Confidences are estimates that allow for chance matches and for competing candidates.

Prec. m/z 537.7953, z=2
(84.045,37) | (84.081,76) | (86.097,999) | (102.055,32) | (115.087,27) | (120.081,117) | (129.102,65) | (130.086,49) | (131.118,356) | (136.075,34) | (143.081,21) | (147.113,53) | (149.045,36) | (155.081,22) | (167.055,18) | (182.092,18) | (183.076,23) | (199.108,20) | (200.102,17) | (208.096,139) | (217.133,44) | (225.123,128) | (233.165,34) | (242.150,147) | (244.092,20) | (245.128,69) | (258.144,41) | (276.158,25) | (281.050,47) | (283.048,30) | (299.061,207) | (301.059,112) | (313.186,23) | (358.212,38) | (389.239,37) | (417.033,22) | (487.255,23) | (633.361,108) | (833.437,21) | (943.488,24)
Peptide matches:
1) LQAEPFLEK - 0.99
Modified residues: none
Chemical formula: C50H79N11O15
Calculated monoisotopic mass: 1073.5757 Da
Error: +0.3 ppm
Explained intensity: 65%
Backbone bonds with an ion: 6 of 8
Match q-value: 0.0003
Order not fixed by the main ion series: L1-Q2, P5-F6
Fragment assignments:
147.113 y1
276.158 y2
389.239 y3
633.361 y5
833.437 y7
242.150 b2
313.186 b3
129.102 y1-18
130.086 y1-17
258.144 y2-18
943.488 y8-18
225.123 b2-17
200.102 QA internal
217.133 PF-28 internal
245.128 PF internal
358.212 PFL internal
487.255 EPFL internal
84.045 imm E-18
84.081 imm K-17
86.097 imm L/I
102.055 imm E
120.081 imm F

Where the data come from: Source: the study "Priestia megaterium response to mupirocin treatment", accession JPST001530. The sample is from Priestia megaterium NBRC 15308 = ATCC 14581. The study examines the expression of two isoleucyl-tRNA synthetase genes (ileS1, constitutive; ileS2, stress-induced and conferring mupirocin resistance) in Priestia megaterium. Cells were grown under control conditions and with mupirocin, and their proteomes were analysed. The sample: strain: NBRC 15308 (ATCC 14581). For digestion, trypsin was used. Note that the instrument was Q Exactive.